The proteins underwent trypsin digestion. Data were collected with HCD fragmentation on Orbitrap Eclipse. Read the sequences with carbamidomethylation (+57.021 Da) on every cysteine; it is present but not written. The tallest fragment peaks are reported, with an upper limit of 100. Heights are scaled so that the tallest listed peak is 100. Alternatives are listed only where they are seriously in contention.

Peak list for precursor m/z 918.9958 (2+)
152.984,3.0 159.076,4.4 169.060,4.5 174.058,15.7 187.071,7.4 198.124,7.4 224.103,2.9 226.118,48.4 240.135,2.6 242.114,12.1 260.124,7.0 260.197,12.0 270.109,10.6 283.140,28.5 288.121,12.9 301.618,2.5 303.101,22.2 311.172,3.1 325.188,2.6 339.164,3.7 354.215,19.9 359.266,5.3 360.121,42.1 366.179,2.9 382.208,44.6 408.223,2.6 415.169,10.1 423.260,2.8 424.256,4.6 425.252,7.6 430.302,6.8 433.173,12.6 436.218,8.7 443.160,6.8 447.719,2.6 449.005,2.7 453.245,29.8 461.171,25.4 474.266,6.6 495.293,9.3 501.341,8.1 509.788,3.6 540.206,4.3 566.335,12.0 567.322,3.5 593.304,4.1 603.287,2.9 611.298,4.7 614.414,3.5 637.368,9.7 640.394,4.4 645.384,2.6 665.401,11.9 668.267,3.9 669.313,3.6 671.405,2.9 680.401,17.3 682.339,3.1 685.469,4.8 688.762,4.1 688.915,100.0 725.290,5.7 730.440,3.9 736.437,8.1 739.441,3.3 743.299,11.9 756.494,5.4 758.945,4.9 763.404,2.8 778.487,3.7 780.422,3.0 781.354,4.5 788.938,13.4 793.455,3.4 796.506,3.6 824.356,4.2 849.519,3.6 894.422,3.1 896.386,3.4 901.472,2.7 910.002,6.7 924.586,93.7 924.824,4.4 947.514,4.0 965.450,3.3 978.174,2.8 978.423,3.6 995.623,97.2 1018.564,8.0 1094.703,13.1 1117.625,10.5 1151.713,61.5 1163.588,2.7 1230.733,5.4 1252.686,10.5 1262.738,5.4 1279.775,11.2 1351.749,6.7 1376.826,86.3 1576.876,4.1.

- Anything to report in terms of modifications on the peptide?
  Yes, it is modified: acetylation on the N-terminus.

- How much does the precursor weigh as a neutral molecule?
  The value is 1835.977 Da, the product of (m/z − 1.00728) and 2.

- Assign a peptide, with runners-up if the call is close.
  (+42.01)-MEGTPQGVAPAAALAAVLK (0.99)

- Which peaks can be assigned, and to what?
  260.197 -> y2, 359.266 -> y3, 430.302 -> y4, 501.341 -> y5, 614.414 -> y6, 685.469 -> y7, 756.494 -> y8, 924.586 -> y10, 995.623 -> y11, 1094.703 -> y12, 1151.713 -> y13, 1279.775 -> y14, 640.394 -> y14++, 1376.826 -> y15, 688.915 -> y15++, 739.441 -> y16++, 174.058 -> b1, 303.101 -> b2, 360.121 -> b3, 461.171 -> b4, 743.299 -> b7, 1262.738 -> y14-NH3, 680.401 -> y15-NH3++, 730.440 -> y16-H2O++, 758.945 -> y17-H2O++, 443.160 -> b4-H2O, 540.206 -> b5-H2O, 668.267 -> b6-H2O, 725.290 -> b7-H2O, 824.356 -> b8-H2O, 896.386 -> b9-NH3, 433.173 -> a4, 910.002 -> prec-H2O++, 159.076 -> internal GT, 169.060 -> internal EG-H2O, 187.071 -> internal EG, 198.124 -> internal PQ-CO, 226.118 -> internal PQ, 240.135 -> internal APA, 270.109 -> internal EGT-H2O, 283.140 -> internal PQG, 288.121 -> internal EGT, 311.172 -> internal APAA, 325.188 -> internal GVAP, 382.208 -> internal PQGV, 424.256 -> internal PAAAL, 453.245 -> internal PQGVA, 495.293 -> internal PAAALA